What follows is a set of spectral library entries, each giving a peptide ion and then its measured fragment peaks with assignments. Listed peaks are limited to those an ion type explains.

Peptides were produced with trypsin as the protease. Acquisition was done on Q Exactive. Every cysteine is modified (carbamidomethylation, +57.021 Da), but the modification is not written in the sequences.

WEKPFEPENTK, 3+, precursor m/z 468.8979
120.081 / 972 imm F
129.102 / 1000 y1-H2O
130.086 / 200 y1-NH3
147.113 / 231 y1
159.092 / 652 imm W
248.160 / 135 y2
294.653 / 98 y5++
341.146 / 188 internal PEN
362.203 / 220 y3
374.171 / 167 internal PFE
427.196 / 175 b3-NH3
442.194 / 98 internal PENT
473.235 / 98 y4-H2O
481.235 / 62 y8++
491.247 / 100 y4
524.249 / 102 b4-NH3
570.288 / 64 y5-H2O
571.275 / 67 y5-NH3
588.299 / 666 y5
699.332 / 155 y6-H2O
717.349 / 80 y6
864.403 / 78 y7
961.464 / 119 y8
Assignment confidence: high, 99%

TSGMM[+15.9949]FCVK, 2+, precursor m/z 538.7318
120.081 / 383 imm F
129.102 / 1000 y1-H2O
130.086 / 378 y1-NH3
147.113 / 495 y1
161.092 / 437 a2
171.076 / 159 b2-H2O
189.087 / 215 b2
228.098 / 174 b3-H2O
246.108 / 73 b3
246.181 / 188 y2
336.104 / 86 internal GMM[+15.9949]
406.213 / 206 y3
553.280 / 230 y4
636.318 / 174 y5-CH4SO
700.315 / 158 y5
767.359 / 80 y6-CH4SO
824.380 / 190 y7-CH4SO
Assignment confidence: high, 98%

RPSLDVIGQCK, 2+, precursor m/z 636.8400
129.102 / 605 y1-H2O
130.086 / 322 y1-NH3
133.043 / 382 imm C(cam)
147.113 / 340 y1
171.113 / 53 internal IG
185.092 / 42 internal PS
186.087 / 163 internal GQ
254.161 / 80 b2
289.132 / 193 y2-H2O
290.116 / 149 y2-NH3
299.172 / 42 internal IGQ
307.143 / 838 y2
346.117 / 58 internal GQC
413.206 / 52 internal PSLD
417.191 / 85 y3-H2O
418.175 / 173 y3-NH3
454.277 / 40 b4
475.196 / 100 y4-NH3
492.223 / 298 y4
551.295 / 53 b5-H2O
552.277 / 166 b5-NH3
569.304 / 1000 b5
605.307 / 73 y5
627.838 / 43 precursor-H2O++
628.328 / 134 precursor-NH3++
640.381 / 42 a6
651.352 / 70 b6-NH3
668.372 / 729 b6
704.375 / 45 y6
753.461 / 313 a7
764.433 / 49 b7-NH3
781.456 / 328 b7
810.483 / 111 a8
820.474 / 45 b8-H2O
821.454 / 57 b8-NH3
838.478 / 440 b8
938.541 / 392 a9
949.518 / 58 b9-NH3
966.537 / 390 b9
1098.571 / 135 y10-H2O
1116.566 / 44 y10
1126.569 / 65 b10
Assignment confidence: high, 99%